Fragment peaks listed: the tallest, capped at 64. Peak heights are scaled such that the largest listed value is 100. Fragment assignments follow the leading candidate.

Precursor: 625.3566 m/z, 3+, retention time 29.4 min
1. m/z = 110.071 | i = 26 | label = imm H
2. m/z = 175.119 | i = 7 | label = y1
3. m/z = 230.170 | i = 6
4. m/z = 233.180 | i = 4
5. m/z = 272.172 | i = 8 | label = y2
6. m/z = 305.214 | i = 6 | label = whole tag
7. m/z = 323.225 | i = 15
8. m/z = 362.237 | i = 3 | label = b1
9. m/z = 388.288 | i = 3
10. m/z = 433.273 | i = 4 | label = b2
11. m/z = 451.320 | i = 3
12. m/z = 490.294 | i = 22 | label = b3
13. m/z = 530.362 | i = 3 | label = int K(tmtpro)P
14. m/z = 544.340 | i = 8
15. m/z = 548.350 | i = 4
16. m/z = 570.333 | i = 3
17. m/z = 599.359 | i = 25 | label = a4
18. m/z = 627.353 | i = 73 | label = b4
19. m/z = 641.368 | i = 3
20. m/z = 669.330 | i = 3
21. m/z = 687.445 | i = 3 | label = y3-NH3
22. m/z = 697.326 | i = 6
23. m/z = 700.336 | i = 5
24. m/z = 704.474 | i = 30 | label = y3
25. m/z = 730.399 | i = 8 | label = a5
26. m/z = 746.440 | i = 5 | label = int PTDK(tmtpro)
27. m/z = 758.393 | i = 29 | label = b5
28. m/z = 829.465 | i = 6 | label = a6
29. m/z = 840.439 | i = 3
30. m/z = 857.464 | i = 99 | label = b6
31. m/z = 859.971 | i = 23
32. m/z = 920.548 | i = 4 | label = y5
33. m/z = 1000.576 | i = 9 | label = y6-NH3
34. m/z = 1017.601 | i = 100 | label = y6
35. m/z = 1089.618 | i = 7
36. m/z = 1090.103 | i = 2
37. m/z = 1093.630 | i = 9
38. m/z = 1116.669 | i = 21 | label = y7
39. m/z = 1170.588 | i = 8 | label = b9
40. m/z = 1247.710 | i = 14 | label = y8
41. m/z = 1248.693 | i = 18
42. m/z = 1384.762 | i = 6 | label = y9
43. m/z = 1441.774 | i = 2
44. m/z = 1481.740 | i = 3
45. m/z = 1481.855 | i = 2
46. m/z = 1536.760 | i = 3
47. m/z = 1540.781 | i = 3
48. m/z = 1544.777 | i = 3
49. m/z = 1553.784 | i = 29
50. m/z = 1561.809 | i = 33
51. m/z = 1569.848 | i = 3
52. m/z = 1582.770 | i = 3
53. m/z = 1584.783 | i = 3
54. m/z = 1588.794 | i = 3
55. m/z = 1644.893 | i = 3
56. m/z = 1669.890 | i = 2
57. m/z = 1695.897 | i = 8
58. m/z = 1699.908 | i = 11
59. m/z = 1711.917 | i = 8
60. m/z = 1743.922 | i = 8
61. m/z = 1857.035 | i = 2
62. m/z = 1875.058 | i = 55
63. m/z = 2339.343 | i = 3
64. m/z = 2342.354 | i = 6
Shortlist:
1) (tmtpro)-GAGHMVPTDK(tmtpro)PR, probability 99%
Molecular formula: C69[13C]14H138N20[15N]4O22S; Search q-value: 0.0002; Protein's organism: Rattus norvegicus

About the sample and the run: This one is from Rattus norvegicus. Recorded for this sample: material: hippocampus; time: aged (70 weeks old at start); tmt mix: ethanol gavage and water gavage rats; fraction: 6. Protein cleavage by trypsin. The measurements were made on Q Exactive HF.